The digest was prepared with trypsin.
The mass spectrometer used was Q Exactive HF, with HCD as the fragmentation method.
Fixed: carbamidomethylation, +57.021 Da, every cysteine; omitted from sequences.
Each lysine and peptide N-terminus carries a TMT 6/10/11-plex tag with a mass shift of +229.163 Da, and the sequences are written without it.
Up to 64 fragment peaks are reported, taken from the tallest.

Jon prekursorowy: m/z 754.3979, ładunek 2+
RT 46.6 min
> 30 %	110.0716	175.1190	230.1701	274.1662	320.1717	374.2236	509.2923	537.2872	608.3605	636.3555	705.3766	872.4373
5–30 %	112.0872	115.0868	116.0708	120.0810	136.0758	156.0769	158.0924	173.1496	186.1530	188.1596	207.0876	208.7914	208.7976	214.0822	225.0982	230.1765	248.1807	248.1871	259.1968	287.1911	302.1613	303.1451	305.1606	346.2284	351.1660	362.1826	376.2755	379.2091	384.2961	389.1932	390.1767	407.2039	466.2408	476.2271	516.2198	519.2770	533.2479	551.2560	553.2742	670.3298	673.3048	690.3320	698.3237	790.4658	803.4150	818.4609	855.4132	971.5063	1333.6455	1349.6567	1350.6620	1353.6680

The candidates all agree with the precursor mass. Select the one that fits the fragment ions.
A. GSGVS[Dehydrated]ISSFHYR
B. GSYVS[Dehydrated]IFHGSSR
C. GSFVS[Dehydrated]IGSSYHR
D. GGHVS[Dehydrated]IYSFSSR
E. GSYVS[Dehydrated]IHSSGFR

E, namely GSYVS[Dehydrated]IHSSGFR. Matches among the b and y ions: 3 for A, 11 for B, 3 for C, 2 for D and 14 for E.

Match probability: 0.90
Assigned peaks: 110.0716 (H immonium); 537.2872 (b3); 705.3766 (b5); 509.2923 (a3); 230.1701 (whole tag); 374.2236 (b2); 872.4373 (y8); 320.1717 (int. S[Dehydrated]IH); 175.1190 (y1); 636.3555 (b4); 608.3605 (a4); 225.0982 (int. HS); 346.2284 (a2); 818.4609 (b6); 287.1911 (b1); 120.0810 (F immonium); 136.0758 (Y immonium); 158.0924 (y1-17); 407.2039 (int. S[Dehydrated]IHS); 553.2742 (y5); 690.3320 (y6); 466.2408 (y4); 519.2770 (b3-18); 790.4658 (a6); 379.2091 (y3); 259.1968 (a1); 302.1613 (int. S[Dehydrated]IH-18); 362.1826 (y3-17); 803.4150 (y7); 207.0876 (int. HS-18); 112.0872 (R-17 immonium); 305.1606 (y2-17); 855.4132 (y8-17); 971.5063 (y9); 673.3048 (y6-17)